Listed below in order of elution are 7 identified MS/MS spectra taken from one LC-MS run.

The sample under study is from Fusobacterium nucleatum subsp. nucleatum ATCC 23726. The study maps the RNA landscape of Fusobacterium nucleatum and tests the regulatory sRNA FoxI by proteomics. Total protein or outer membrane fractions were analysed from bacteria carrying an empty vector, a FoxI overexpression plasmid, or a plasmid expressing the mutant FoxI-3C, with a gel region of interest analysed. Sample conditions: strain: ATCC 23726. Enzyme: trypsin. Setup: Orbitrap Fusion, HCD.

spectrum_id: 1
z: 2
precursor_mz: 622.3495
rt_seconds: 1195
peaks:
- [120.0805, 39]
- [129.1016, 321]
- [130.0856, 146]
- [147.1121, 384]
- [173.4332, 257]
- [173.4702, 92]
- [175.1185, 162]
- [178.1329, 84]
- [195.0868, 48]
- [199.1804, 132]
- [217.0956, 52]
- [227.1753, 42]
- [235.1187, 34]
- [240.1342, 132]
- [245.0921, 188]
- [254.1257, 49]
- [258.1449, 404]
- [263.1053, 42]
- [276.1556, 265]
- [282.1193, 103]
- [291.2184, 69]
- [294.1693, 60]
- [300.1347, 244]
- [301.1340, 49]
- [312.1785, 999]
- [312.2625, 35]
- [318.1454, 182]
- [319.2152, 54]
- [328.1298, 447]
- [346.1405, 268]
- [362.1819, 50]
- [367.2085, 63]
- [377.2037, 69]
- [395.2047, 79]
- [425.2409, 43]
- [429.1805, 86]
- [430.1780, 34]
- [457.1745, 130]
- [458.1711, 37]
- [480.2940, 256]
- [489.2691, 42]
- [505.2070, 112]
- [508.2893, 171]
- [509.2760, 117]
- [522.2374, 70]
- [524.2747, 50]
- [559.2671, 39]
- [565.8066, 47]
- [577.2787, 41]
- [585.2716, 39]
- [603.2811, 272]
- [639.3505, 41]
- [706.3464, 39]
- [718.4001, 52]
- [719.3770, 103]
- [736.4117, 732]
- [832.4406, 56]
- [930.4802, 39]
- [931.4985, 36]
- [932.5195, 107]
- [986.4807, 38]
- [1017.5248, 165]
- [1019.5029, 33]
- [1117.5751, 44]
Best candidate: ILSGHPLVDHR (99%)
Annotated peaks: 175.1185 is y1; 199.1804 is a2; 227.1753 is b2; 240.1342 is LSG-H2O internal; 258.1449 is LSG internal; 282.1193 is SGH internal; 294.1693 is b6-H2O^2; 312.1785 is y2; 395.2047 is LSGH internal; 425.2409 is PLVD internal; 480.2940 is a5; 508.2893 is b5; 565.8066 is y10^2; 639.3505 is y5; 718.4001 is y6-H2O; 719.3770 is y6-NH3; 736.4117 is y6; 930.4802 is y8; 932.5195 is b9; 1017.5248 is y9

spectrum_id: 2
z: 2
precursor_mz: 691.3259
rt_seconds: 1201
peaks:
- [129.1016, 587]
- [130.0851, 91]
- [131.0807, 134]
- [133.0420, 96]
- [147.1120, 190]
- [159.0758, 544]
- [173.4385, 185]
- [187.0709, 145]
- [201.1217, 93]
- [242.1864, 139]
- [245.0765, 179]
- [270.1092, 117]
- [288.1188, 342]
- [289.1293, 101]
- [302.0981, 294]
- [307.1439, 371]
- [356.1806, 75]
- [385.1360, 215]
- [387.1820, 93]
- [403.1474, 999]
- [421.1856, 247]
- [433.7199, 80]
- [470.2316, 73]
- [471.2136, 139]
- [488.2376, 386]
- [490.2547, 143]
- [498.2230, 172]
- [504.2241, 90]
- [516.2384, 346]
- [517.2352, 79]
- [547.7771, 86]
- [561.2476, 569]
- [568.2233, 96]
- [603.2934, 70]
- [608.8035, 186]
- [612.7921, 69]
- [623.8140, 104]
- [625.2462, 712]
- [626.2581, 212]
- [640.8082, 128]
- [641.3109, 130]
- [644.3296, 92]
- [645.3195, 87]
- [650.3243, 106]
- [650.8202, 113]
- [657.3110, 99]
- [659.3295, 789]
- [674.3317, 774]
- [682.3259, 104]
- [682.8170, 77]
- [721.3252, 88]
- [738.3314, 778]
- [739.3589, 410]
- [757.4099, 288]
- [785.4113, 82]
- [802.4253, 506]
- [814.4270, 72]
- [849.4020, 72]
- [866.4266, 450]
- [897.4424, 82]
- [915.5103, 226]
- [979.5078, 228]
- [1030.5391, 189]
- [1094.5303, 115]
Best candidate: TGEDLKLGM(+15.99)NC(+57.02)K (99%)
Annotated peaks: 129.1016 is y1-H2O; 130.0851 is y1-NH3; 131.0807 is a2; 133.0420 is Imm-C(cam); 147.1120 is y1; 159.0758 is b2; 187.0709 is GE internal; 242.1864 is LK internal; 245.0765 is ED internal; 270.1092 is b3-H2O; 288.1188 is b3; 302.0981 is GED internal; 307.1439 is y2; 385.1360 is b4-H2O; 403.1474 is b4; 421.1856 is y3; 433.7199 is y7^2; 488.2376 is a5; 490.2547 is y8^2; 498.2230 is b5-H2O; 504.2241 is y4-CH4SO; 516.2384 is b5; 547.7771 is y9^2; 561.2476 is y5-CH4SO; 568.2233 is y4; 603.2934 is y10-H2O^2; 608.8035 is y11-CH4SO^2; 625.2462 is y5; 640.8082 is y11^2; 641.3109 is y11^2 isotope; 644.3296 is b6; 659.3295 is p-CH4SO^2; 674.3317 is y6-CH4SO; 682.3259 is p-H2O^2; 682.8170 is p-NH3^2; 738.3314 is y6; 757.4099 is b7; 802.4253 is y7-CH4SO; 814.4270 is b8; 849.4020 is y7-NH3; 866.4266 is y7; 915.5103 is y8-CH4SO; 979.5078 is y8; 1030.5391 is y9-CH4SO; 1094.5303 is y9

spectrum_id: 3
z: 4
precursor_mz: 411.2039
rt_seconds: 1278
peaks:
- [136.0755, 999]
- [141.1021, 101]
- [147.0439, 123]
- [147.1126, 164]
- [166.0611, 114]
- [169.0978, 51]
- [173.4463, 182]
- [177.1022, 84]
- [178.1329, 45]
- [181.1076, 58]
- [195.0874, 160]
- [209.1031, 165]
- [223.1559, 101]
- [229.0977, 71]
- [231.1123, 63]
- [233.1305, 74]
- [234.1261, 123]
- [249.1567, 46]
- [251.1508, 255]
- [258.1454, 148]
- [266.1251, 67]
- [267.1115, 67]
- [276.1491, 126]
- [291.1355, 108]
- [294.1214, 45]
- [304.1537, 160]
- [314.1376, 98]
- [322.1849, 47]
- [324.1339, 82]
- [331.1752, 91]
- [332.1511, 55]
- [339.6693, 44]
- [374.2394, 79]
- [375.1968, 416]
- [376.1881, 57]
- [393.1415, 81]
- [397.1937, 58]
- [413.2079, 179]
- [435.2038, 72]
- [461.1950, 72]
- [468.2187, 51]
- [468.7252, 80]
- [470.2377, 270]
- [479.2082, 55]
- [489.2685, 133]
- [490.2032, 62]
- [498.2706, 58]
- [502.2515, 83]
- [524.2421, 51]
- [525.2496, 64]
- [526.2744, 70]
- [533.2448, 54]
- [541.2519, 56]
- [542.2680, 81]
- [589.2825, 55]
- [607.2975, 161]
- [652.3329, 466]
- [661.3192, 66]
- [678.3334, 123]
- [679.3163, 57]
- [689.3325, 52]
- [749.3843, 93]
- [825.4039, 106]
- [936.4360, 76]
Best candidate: YLHAGFQFAHGHEK (99%)
Annotated peaks: 136.0755 is Imm-Y; 147.1126 is y1; 234.1261 is b4-H2O^2; 249.1567 is a2; 258.1454 is y2-H2O; 266.1251 is HAG internal; 304.1537 is y5^2; 322.1849 is LHA internal; 339.6693 is y6^2; 413.2079 is y3; 468.2187 is y8-H2O^2; 468.7252 is y8-NH3^2; 470.2377 is y4; 542.2680 is b5; 589.2825 is y5-H2O; 607.2975 is y5; 678.3334 is y6; 689.3325 is b6; 825.4039 is y7; 936.4360 is y8-NH3

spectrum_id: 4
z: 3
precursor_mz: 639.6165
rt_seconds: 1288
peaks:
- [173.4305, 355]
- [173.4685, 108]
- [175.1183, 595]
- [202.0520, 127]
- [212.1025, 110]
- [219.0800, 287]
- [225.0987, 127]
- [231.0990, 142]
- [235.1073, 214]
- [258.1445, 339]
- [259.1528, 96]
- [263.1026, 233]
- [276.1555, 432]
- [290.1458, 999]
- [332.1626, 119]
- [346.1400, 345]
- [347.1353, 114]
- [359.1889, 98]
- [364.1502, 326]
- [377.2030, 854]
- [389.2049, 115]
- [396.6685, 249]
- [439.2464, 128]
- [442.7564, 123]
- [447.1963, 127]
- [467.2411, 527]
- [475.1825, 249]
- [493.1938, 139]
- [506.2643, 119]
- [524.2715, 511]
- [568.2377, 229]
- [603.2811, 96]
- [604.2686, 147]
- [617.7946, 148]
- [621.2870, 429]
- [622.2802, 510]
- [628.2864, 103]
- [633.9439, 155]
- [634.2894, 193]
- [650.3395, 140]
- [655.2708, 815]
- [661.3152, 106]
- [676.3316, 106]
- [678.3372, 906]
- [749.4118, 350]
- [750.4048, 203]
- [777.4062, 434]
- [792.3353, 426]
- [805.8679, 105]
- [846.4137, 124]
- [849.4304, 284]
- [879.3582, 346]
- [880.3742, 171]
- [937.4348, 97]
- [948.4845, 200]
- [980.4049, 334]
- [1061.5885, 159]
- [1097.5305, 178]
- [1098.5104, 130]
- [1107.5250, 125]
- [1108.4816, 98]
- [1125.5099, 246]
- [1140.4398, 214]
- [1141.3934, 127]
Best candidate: RFYPNVC(+57.02)TSHSYDDR (99%)
Annotated peaks: 175.1183 is y1; 212.1025 is PN internal; 225.0987 is SH internal; 290.1458 is y2; 389.2049 is b6^2; 396.6685 is y6^2; 439.2464 is a3; 467.2411 is b3; 568.2377 is y4; 633.9439 is p-NH3^3; 650.3395 is a5; 655.2708 is y5; 661.3152 is b5-NH3; 678.3372 is b5; 749.4118 is a6; 777.4062 is b6; 792.3353 is y6; 879.3582 is y7; 937.4348 is b7; 980.4049 is y8; 1108.4816 is b9-NH3; 1125.5099 is b9; 1140.4398 is y9

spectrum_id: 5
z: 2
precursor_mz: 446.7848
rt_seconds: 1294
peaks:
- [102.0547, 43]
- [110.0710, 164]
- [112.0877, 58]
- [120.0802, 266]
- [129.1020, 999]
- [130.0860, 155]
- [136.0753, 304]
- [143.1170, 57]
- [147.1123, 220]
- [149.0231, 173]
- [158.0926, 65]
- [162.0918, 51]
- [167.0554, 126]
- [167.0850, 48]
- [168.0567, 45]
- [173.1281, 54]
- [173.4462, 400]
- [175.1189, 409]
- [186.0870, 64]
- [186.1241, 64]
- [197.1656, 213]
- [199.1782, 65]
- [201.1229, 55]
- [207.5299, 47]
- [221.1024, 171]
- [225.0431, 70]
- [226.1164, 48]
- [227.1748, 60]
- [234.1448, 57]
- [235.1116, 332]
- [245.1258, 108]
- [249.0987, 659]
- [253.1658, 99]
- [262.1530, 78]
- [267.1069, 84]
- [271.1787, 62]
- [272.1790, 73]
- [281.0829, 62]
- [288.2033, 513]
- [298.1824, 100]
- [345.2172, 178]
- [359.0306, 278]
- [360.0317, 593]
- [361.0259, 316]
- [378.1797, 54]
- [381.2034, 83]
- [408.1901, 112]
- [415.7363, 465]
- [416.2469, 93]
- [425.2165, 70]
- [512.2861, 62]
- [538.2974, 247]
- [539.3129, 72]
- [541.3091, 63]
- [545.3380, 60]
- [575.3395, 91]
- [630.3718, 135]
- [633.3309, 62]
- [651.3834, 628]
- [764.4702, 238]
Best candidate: KIIIYSR (99%)
Annotated peaks: 112.0877 is Imm-R-NH3; 136.0753 is Imm-Y; 158.0926 is y1-NH3; 175.1189 is y1; 245.1258 is y2-NH3; 262.1530 is y2; 408.1901 is y3-NH3; 425.2165 is y3; 538.2974 is y4; 651.3834 is y5; 764.4702 is y6

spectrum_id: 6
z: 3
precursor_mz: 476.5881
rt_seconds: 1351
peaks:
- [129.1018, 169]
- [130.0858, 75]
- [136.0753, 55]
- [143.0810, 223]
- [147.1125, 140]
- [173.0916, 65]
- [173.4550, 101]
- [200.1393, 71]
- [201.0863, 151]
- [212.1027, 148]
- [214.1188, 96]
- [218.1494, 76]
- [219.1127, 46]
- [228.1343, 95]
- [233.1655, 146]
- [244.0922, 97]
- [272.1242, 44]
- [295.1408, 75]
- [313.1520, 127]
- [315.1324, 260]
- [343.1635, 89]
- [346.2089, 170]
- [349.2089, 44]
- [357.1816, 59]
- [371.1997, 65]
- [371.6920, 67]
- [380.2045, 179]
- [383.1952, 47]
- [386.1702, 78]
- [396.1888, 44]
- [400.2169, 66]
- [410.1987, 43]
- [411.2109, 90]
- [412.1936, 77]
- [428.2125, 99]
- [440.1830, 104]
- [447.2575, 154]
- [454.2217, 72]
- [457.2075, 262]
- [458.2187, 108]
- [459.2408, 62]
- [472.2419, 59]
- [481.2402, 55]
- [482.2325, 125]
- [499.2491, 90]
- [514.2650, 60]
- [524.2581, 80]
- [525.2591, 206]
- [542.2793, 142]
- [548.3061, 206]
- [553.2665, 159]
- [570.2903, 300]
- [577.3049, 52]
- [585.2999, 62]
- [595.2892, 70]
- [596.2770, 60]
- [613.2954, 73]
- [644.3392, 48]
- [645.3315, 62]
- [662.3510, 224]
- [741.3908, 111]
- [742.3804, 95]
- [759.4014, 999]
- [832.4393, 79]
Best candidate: AAAENIVPNTTGAAK (99%)
Annotated peaks: 129.1018 is y1-H2O; 130.0858 is y1-NH3; 143.0810 is b2; 147.1125 is y1; 173.0916 is AE-CO internal; 200.1393 is y2-H2O; 201.0863 is AE internal; 212.1027 is PN internal; 214.1188 is b3; 218.1494 is y2; 228.1343 is NI internal; 244.0922 is EN internal; 272.1242 is AAE internal; 295.1408 is PNT-H2O internal; 313.1520 is PNT internal; 315.1324 is AEN internal; 343.1635 is b4; 346.2089 is y4; 371.1997 is y8-H2O^2; 371.6920 is y8-NH3^2; 380.2045 is y8^2; 386.1702 is AAEN internal; 428.2125 is AENI internal; 440.1830 is b5-NH3; 447.2575 is y5; 457.2075 is b5; 548.3061 is y6; 553.2665 is b6-NH3; 570.2903 is b6; 644.3392 is y7-H2O; 645.3315 is y7-NH3; 662.3510 is y7; 741.3908 is y8-H2O; 742.3804 is y8-NH3; 759.4014 is y8

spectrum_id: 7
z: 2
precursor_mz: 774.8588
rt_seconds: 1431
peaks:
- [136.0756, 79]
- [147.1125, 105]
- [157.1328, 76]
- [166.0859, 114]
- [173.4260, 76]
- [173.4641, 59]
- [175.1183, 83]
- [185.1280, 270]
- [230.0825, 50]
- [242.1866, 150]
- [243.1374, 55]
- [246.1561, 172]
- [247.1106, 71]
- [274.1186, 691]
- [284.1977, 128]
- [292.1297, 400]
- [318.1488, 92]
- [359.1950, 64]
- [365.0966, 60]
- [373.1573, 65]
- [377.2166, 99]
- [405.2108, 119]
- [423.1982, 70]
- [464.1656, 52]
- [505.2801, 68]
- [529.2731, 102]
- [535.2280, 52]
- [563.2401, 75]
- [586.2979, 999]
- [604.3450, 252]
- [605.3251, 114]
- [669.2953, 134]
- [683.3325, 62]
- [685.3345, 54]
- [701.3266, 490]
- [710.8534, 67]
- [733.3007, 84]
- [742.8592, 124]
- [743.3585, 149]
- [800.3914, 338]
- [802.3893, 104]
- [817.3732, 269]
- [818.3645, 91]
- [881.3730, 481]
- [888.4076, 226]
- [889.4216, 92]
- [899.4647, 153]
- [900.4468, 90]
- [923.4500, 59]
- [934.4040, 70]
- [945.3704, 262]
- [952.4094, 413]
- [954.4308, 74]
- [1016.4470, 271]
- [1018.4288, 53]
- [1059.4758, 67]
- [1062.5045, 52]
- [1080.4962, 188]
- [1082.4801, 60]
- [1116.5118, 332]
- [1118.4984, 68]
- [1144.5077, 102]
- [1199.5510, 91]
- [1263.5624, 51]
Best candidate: GSFLKAPDM(+15.99)YM(+15.99)EK (99%)
Annotated peaks: 136.0756 is Imm-Y; 147.1125 is y1; 274.1186 is b3-H2O; 292.1297 is b3; 359.1950 is y3-CH4SO; 377.2166 is a4; 405.2108 is b4; 423.1982 is y3; 604.3450 is b6; 669.2953 is y5-CH4SO; 733.3007 is y5; 742.8592 is p-CH4SO^2; 743.3585 is p-CH4SO^2 isotope; 881.3730 is y7-CH4SO; 899.4647 is b9-CH4SO; 945.3704 is y7; 952.4094 is y8-CH4SO; 1144.5077 is y9